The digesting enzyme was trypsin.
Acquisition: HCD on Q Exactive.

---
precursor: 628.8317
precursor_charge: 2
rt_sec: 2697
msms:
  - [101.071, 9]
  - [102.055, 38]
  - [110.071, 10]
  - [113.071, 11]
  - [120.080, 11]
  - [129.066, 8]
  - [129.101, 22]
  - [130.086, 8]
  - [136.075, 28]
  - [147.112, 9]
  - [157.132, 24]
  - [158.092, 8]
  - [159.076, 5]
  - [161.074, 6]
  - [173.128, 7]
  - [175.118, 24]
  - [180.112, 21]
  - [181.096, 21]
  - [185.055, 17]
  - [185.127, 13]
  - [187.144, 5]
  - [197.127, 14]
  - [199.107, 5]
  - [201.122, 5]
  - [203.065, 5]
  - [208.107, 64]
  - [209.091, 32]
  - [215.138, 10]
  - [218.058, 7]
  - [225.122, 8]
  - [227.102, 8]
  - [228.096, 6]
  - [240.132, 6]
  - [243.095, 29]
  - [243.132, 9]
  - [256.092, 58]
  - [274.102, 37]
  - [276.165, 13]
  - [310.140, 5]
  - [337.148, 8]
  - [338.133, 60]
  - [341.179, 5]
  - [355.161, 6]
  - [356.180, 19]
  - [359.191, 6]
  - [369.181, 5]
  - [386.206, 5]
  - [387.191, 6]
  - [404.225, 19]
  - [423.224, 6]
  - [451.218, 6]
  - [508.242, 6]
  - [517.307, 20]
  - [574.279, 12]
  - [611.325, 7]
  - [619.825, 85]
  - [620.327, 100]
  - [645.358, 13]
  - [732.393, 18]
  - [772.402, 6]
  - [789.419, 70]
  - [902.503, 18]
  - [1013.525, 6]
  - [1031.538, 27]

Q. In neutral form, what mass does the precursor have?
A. By the relation M = (m/z − 1.00728) × 2, M is 1255.649 Da.

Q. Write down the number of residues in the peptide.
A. 11 residues.

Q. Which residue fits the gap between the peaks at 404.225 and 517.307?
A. Taking the difference yields 113.082, in agreement with leucine or isoleucine (L/I), residue mass 113.084.

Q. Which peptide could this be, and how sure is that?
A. QPELGSQLQTR, secure

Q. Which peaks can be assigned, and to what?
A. [(101.071, "a1"), (102.055, "E immonium"), (158.092, "y1-NH3"), (175.118, "y1"), (199.107, "internal-PE-CO"), (208.107, "b2-H2O"), (209.091, "b2-NH3"), (215.138, "internal-EL-CO"), (225.122, "internal-EL-H2O"), (227.102, "internal-PE"), (243.132, "internal-EL"), (276.165, "y2"), (337.148, "b3-H2O"), (338.133, "b3-NH3"), (355.161, "b3"), (386.206, "y7-H2O++"), (387.191, "y3-NH3"), (404.225, "y3"), (451.218, "b4-NH3"), (508.242, "b5-NH3"), (517.307, "y4"), (619.825, "precursor-H2O++"), (620.327, "precursor-NH3++"), (645.358, "y5"), (732.393, "y6"), (772.402, "y7-NH3"), (789.419, "y7"), (902.503, "y8"), (1013.525, "y9-H2O"), (1031.538, "y9")]

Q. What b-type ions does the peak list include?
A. b3.

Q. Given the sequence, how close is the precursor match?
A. Error -2.6 ppm vs. calculated m/z 628.8333.